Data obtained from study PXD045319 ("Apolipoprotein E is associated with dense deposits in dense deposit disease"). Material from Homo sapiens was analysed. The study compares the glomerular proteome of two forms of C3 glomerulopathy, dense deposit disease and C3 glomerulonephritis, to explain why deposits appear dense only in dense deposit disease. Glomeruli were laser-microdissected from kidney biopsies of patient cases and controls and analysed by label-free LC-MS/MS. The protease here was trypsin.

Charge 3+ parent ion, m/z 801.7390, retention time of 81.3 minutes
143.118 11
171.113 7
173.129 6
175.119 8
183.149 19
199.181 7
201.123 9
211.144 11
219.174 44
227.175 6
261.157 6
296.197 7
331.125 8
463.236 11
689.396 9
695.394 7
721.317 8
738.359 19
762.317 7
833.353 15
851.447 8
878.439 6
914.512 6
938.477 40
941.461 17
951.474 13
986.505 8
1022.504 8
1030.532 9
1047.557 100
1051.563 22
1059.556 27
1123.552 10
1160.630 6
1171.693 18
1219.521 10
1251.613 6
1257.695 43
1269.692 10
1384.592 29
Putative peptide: MRDVVLSIVN[Deamidated]DLTIAESNC[Carbamidomethyl]PR
Confidence: fair
Alternatives: n/a
Peaks accounted for:
143.118 11 ?
171.113 7 ?
173.129 6 ?
175.119 8 y1
183.149 19 ?
199.181 7 ?
201.123 9 ?
211.144 11 ?
219.174 44 ?
227.175 6 ?
261.157 6 ?
296.197 7 ?
331.125 8 ?
463.236 11 ?
689.396 9 ?
695.394 7 ?
721.317 8 ?
738.359 19 ?
762.317 7 y6
833.353 15 y7
851.447 8 ?
878.439 6 ?
914.512 6 b8
938.477 40 ?
941.461 17 ?
951.474 13 y17++
986.505 8 b18++
1022.504 8 ?
1030.532 9 ?
1047.557 100 ?
1051.563 22 ?
1059.556 27 ?
1123.552 10 ?
1160.630 6 ?
1171.693 18 ?
1219.521 10 ?
1251.613 6 ?
1257.695 43 ?
1269.692 10 ?
1384.592 29 ?